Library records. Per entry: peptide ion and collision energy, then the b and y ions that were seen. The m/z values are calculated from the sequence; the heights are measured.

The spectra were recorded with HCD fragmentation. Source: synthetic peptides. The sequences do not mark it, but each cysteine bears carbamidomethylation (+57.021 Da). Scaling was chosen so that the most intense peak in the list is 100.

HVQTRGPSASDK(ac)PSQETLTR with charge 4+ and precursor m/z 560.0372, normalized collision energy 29
653.829;100 b12^2
619.341;36 y5
568.776;29 b11^2
747.400;27 y6
931.484;24 y8
490.298;23 y4
466.241;20 b4
834.432;17 y7
237.135;14 b2
389.251;8 y3
497.583;7 b14^3
276.167;6 y2
365.193;6 b3
745.871;6 b14^2
175.119;5 y1
436.221;4 b12^3
511.262;4 b10^2
1136.544;3 b11
467.746;2 b9^2
809.900;2 b15^2
934.485;2 b9
583.283;1 b16^3

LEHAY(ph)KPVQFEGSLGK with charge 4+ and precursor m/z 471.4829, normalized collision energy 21
461.272;100 y5
647.305;70 b10^2
573.771;37 b9^2
474.887;32 b11^3
590.613;21 y15^3
382.850;19 b9^3
590.314;19 y6
204.134;17 y2
737.383;15 y7
317.218;14 y3
431.872;14 b10^3
404.250;13 y4
711.826;11 b11^2
740.337;11 b12^2
147.113;8 y1
231.140;8 y5^2
509.742;8 b8^2
783.853;7 b13^2
243.134;4 b2
493.894;4 b12^3
547.599;4 y14^3
369.195;3 y7^2
202.629;2 y4^2

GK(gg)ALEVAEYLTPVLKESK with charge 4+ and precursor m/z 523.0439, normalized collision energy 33
800.488;100 y7
613.330;56 b5
400.747;52 y7^2
901.535;42 y8
451.271;37 y8^2
712.399;37 b6
589.345;31 y10^2
604.366;19 y5
689.385;17 y12^2
234.145;16 y2
653.866;16 y11^2
371.204;15 b3
783.436;15 b7
1014.619;14 y9
484.288;13 b4
491.282;11 y4
507.813;11 y9^2
300.167;8 b2
703.435;8 y6
912.479;7 b8
363.187;5 y3
1177.683;5 y10
147.113;4 y1
307.169;3 b5^2
738.919;3 y13^2
235.150;2 y6^3
356.703;2 b6^2
393.232;2 y10^3
803.440;2 y14^2

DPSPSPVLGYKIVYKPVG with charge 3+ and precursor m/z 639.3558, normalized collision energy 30
272.160;100 y3
808.974;64 y15^2
300.119;63 b3
213.087;59 b2
716.932;49 y13^2
852.490;27 y16^2
563.319;19 y5
760.448;18 y14^2
400.255;13 y4
662.387;11 y6
775.471;8 y7
1123.651;8 y10
562.329;6 y10^2
618.871;6 y11^2
1432.856;5 y13
668.405;4 y12^2
1236.735;4 y11
452.287;3 y8^2
484.204;3 b5
903.566;3 y8
175.108;2 y2
397.172;2 b4
793.409;2 b8
850.430;2 b9
1013.494;2 b10
1066.630;2 y9

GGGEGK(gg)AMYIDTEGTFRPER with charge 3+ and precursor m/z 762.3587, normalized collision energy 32
843.401;100 y14^2
807.883;49 y13^2
742.362;31 y12^2
546.775;30 y9^2
992.981;28 y16^2
964.470;13 y15^2
660.831;12 y11^2
175.119;7 y1
431.730;7 y7^2
600.274;7 b6
604.289;7 y10^2
671.311;5 b7
301.114;4 b4
401.214;4 y3
115.050;3 b2
172.072;3 b3
1086.013;3 y18^2
802.351;2 b8
862.453;2 y7
1057.502;2 y17^2
358.136;1 b5

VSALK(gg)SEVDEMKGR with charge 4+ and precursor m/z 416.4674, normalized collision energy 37
735.345;100 y6
620.318;58 y5
491.276;54 y4
1050.488;51 y9
360.235;48 y3
834.414;46 y7
232.140;38 y2
175.119;31 y1
525.748;30 y9^2
963.456;21 y8
187.108;20 b2
368.176;18 y6^2
417.711;16 y7^2
246.142;9 y4^2
482.232;8 y8^2
646.817;8 y10^2
310.663;7 y5^2
258.145;6 b3
180.621;3 y3^2

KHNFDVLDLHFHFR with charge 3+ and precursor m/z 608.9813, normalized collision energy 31
606.315;100 y4
428.732;74 y6^2
372.190;55 y5^2
780.391;48 y12^2
459.246;47 y3
743.374;47 y5
848.921;32 y13^2
971.485;28 y7
723.370;27 y11^2
969.479;27 b8
856.458;22 y6
592.322;21 y9^2
175.119;20 y1
1084.569;18 y8
322.187;16 y2
1082.563;16 b9
266.161;15 b2
649.836;13 y10^2
486.246;11 y7^2
542.788;10 y8^2
610.315;10 b10^2
642.299;10 b5
741.368;10 b6
485.243;9 b8^2
1298.664;8 y10
1183.637;5 y9
380.204;4 b3
321.653;3 b5^2
371.188;3 b6^2
1445.732;3 y11
303.661;2 y4^2
527.273;2 b4
752.378;2 b12^2
427.730;1 b7^2